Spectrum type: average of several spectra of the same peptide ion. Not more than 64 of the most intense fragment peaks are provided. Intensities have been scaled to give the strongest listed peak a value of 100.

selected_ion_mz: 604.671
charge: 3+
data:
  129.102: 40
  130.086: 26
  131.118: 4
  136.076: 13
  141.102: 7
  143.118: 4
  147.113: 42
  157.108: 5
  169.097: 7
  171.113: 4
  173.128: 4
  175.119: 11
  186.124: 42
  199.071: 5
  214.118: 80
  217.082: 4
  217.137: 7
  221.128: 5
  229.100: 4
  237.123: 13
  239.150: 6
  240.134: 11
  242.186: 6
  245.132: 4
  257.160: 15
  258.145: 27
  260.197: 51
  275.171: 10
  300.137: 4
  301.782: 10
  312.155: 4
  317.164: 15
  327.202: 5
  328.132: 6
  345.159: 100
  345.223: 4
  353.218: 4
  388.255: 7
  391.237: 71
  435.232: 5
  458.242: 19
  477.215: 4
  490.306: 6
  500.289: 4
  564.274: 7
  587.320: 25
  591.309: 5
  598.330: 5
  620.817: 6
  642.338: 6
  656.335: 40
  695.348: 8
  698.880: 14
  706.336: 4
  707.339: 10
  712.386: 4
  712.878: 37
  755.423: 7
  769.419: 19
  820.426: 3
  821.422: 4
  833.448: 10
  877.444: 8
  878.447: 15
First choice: RQLAERDEELAILQK (confidence 99%)
PTMs: none; Molecular formula: C77H134N24O26; Bonds covered: 8 of 14
Matched peaks:
m/z 147.113: y1
m/z 656.335: b11 2+
m/z 129.102: y1-H2O
m/z 712.878: b12 2+
m/z 258.145: y2-NH3
m/z 130.086: y1-NH3
m/z 769.419: b13 2+
m/z 257.160: y2-H2O
m/z 698.880: y12-H2O 2+
m/z 275.171: y2
m/z 833.448: b14 2+
m/z 564.274: b9 2+
m/z 388.255: y3
m/z 755.423: y13-H2O 2+
m/z 620.817: b10 2+
m/z 435.232: b7 2+
m/z 598.330: b5

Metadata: Sampled organism(s): Escherichia coli. Fragmented by HCD.